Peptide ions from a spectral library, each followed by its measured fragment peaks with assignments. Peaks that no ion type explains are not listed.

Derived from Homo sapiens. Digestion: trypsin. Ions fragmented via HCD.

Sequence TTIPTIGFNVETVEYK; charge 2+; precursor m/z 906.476
120.081 63 immonium F
129.103 31 y1-H2O
171.113 29 internal-IG
185.093 39 b2-H2O
199.109 75 internal-PT
203.103 45 b2
298.177 48 b3-H2O
496.278 24 b5-H2O
768.376 43 y6
867.430 31 y7
1128.576 23 y9
1185.584 100 y10
1298.675 57 y11
1399.717 36 y12
1496.771 70 y13
How sure: confident, 99%